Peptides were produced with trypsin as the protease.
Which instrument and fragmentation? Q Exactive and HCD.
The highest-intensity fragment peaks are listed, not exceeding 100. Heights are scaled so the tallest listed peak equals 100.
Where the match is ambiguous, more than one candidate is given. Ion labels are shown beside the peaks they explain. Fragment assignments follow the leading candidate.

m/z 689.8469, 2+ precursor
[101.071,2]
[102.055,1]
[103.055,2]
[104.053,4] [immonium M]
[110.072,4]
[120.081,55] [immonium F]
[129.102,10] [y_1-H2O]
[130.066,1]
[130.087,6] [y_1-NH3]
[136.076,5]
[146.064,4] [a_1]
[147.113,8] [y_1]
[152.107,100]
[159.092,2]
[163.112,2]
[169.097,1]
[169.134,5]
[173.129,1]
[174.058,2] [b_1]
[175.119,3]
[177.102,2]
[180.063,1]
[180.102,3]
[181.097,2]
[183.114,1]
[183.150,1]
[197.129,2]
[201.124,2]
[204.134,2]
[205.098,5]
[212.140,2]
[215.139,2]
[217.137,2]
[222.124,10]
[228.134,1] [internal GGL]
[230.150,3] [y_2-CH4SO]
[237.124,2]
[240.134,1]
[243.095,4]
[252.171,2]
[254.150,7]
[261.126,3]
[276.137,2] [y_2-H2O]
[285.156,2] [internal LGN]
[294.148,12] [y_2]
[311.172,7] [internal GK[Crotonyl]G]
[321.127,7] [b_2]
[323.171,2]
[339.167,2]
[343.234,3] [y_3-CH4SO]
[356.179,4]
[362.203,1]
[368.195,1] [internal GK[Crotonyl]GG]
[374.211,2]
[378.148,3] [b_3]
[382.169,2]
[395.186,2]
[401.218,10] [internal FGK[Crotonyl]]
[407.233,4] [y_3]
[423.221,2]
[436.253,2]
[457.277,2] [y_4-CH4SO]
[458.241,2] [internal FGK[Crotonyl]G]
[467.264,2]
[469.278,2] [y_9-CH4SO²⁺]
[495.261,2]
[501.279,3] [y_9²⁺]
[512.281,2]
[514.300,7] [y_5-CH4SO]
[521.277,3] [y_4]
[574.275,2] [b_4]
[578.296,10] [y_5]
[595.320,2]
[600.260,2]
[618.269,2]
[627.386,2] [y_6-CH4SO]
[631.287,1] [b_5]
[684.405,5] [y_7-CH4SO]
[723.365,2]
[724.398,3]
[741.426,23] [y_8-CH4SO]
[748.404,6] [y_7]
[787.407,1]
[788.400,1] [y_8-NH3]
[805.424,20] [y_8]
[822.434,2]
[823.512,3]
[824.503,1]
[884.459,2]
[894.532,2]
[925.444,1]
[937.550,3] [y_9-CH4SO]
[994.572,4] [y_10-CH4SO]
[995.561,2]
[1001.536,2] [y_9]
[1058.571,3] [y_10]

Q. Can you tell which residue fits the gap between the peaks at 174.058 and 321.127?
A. Between the peaks lies a gap of 147.069, matching phenylalanine (F), for which the residue mass is 147.068.

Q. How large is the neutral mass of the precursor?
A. The neutral mass is 1377.679 Da, from (m/z − 1.00728) × 2.

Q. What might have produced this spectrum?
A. {"[Acetyl]-MFGK[Crotonyl]GGLGNLM[Oxidation]K": "99%"}

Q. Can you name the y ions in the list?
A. y1, y2, y3, y4, y5, y7, y8, y9 and y10.

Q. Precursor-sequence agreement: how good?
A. Error in ppm: +0.6 (calculated m/z 689.8465).

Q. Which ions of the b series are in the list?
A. b1, b2, b3, b4 and b5.